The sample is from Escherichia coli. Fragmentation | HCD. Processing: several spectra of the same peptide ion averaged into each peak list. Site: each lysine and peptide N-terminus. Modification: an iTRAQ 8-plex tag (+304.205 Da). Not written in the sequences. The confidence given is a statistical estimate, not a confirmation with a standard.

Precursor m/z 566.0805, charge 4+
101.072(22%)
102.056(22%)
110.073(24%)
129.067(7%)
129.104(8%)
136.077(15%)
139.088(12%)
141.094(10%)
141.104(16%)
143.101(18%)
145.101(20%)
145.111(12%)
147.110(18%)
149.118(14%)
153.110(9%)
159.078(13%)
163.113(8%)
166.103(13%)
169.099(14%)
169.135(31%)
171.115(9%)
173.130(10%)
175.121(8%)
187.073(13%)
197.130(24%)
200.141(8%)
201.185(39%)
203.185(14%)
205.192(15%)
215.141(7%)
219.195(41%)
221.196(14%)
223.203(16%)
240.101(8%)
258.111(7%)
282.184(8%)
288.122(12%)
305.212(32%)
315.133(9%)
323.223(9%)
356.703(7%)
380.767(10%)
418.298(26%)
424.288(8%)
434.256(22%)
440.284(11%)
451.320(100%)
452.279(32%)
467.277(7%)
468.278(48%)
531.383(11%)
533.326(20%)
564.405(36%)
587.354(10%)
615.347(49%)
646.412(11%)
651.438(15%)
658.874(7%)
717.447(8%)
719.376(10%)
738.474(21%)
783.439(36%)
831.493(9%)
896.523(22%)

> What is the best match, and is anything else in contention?
YFPALLTGEQVSSLK
Conf.: confident, 99%

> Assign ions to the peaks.
101.072  imm. Q
102.056  imm. E
136.077  imm. Y
282.184  internal-PAL
288.122  internal-TGE
305.212  intact tag
315.133  internal-GEQ
440.284  a1
451.320  y1
468.278  b1
564.405  y2
587.354  a2
615.347  b2
651.438  y3
738.474  y4
783.439  b4
896.523  b5

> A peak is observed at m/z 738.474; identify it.
m/z 738.474 is identified as y4, representing the last 4 residues (SSLK), charge 1+.